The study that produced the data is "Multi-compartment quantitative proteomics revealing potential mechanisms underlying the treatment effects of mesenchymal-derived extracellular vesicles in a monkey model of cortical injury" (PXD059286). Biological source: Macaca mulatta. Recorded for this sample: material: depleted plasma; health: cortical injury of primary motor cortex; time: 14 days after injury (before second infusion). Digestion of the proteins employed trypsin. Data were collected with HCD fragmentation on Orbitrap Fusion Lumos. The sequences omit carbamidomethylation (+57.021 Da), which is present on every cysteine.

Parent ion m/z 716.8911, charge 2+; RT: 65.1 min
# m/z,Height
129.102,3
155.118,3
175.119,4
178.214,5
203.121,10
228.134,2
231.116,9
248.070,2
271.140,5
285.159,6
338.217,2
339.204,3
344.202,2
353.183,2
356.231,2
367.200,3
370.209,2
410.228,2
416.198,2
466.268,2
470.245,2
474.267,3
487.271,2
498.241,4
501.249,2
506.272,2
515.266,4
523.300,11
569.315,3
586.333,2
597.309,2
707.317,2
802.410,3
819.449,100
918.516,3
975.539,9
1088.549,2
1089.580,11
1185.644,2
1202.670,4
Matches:
1. VMLNGVPAQPPGPR (99%)
Bonds covered: 7 of 13; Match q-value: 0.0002; Measured neutral mass: 1431.768 Da; Order not fixed by the main ion series: V1-M2, P7-Q9, P10-P13
Interpreted peaks:
175.12: y1
203.12: a2
228.13: internal-LN
231.12: b2
271.14: internal-NGV
285.16: internal-LNG
344.20: b3
410.23: y8^2+
416.20: internal-MLNG
487.27: a5
498.24: b5-NH3
506.27: y5-NH3
515.27: b5
523.30: y5
597.31: b6-NH3
819.45: y8
918.52: y9
975.54: y10
1089.58: y11
1185.64: y12-NH3
1202.67: y12